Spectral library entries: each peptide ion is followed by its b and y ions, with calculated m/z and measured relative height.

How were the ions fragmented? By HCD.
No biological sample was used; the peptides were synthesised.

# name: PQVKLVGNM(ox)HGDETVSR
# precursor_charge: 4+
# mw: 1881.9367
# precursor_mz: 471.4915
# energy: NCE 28
mz,height,Ion
175.1190,80,y1
226.1186,350,b2
227.1446,20,b4++
231.6372,20,y4++
262.1510,270,y2
283.6867,140,b5++
325.1870,200,b3
333.2209,150,b6++
361.2194,290,y3
374.2026,120,b10+++
393.2097,80,b11+++
431.5520,210,b12+++
439.8666,60,y12+++
450.7121,120,y8++
453.2820,140,b4
462.2671,350,y4
474.5663,150,b13+++
477.5613,10,y13+++
508.2488,30,b14+++
520.2596,90,y14+++
524.2299,70,y9++
553.2824,120,y15+++
560.8002,40,b10++
566.3661,100,b5
581.2513,100,y10++
591.3097,300,y5
595.9686,140,y16+++
609.7620,999,y11++
646.8244,40,b12++
659.2962,390,y12++
665.4344,10,b6
706.3366,170,y6
711.3457,70,b13++
715.8383,220,y13++
761.8696,30,b14++
763.3581,390,y7
779.8857,60,y14++
900.4170,100,y8

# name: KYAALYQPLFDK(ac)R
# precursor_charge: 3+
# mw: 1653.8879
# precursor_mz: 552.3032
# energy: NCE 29
mz,height,Ion
175.1190,10,y1
304.1635,20,y4++
345.2245,220,y2
355.6972,50,b6++
360.7056,10,y5++
409.2320,340,y6++
419.7265,50,b7++
434.2398,40,b4
460.2514,90,y3
468.2529,40,b8++
547.3239,529,b5
607.3198,529,y4
710.3872,320,b6
720.4039,140,y5
817.4567,999,y6
838.4457,270,b7
945.5153,20,y7

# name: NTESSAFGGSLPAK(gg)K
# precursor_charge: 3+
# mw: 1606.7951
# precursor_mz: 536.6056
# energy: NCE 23
mz,height,Ion
147.1128,60,y1
216.0979,160,b2
279.1739,230,y4++
335.7159,30,y5++
345.1405,20,b3
389.2507,30,y2
436.2534,60,y8++
460.2878,30,y3
509.7876,40,y9++
545.3062,30,y10++
557.3406,999,y4
588.8222,40,y11++
590.2416,40,b6
632.3382,200,y12++
670.4246,50,y5
696.8595,380,y13++
737.3101,30,b7
747.3834,70,y14++
814.4781,70,y7
851.3530,30,b9
871.4996,130,y8
938.3850,80,b10

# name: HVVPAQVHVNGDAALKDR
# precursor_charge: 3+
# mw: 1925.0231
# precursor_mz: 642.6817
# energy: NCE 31
mz,height,Ion
175.1190,250,y1
237.1346,649,b2
336.2030,310,b3
434.7430,280,b8++
484.2773,60,b9++
598.3126,120,y11++
632.3515,200,b6
673.3992,140,y6
711.8760,40,y13++
731.4199,220,b7
788.4261,40,y7
795.9210,819,y15++
845.4476,999,y8
894.9894,120,y17++
959.4905,400,y9
1058.5588,340,y10
1195.6178,140,y11

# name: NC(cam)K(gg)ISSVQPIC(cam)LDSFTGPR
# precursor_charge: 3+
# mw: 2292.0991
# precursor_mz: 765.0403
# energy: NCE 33
mz,height,Ion
175.1190,70,y1
272.1717,20,y2
275.0808,100,b2
329.1932,100,y3
402.6871,10,b6++
430.2408,80,y4
516.2505,70,b8++
517.2188,120,b3
526.7451,40,y9++
577.3093,70,y5
583.2872,20,y10++
630.3028,120,b4
631.8135,170,y11++
664.3413,390,y6
717.3348,40,b5
779.3682,470,y7
804.3669,80,b6
892.4523,370,y8
903.4353,130,b7
1031.4939,150,b8
1052.4829,999,y9
1165.5670,170,y10
1262.6198,689,y11

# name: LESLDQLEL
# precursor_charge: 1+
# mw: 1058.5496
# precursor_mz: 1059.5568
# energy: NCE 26
mz,height,Ion
243.1339,240,b2
261.1445,50,y2
330.1660,170,b3
374.2286,60,y3
443.2500,90,b4
502.2871,180,y4
558.2770,300,b5
617.3141,80,y5
686.3356,929,b6
730.3981,50,y6
799.4196,999,b7
817.4302,140,y7
928.4622,589,b8
946.4728,30,y8

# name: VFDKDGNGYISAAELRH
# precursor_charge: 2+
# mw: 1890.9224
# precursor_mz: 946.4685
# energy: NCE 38
mz,height,Ion
156.0768,999,y1
247.1441,260,b2
312.1779,180,y2
362.1711,220,b3
425.2619,649,y3
554.3045,170,y4
605.2930,180,b5
625.3416,210,y5
662.3144,110,b6
696.3787,270,y6
783.4108,899,y7
896.4948,739,y8
1059.5582,420,y9
1116.5796,589,y10
1230.6226,210,y11
1287.6440,829,y12
1402.6710,460,y13

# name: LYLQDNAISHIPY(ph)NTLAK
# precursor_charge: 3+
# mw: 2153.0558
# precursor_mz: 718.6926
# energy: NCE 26
mz,height,Ion
147.1128,20,y1
218.1499,20,y2
277.1547,350,b2
390.2387,50,b3
443.7072,20,y7++
578.2933,30,b10++
612.2946,60,y10++
668.8367,40,y11++
704.3552,40,y12++
761.3767,90,y13++
818.8902,340,y14++
882.9194,160,y15++
886.4070,200,y7
912.4218,20,b15++
939.4615,999,y16++
999.4911,40,y8
1020.9932,140,y17++
1136.5499,20,y9
1223.5820,40,y10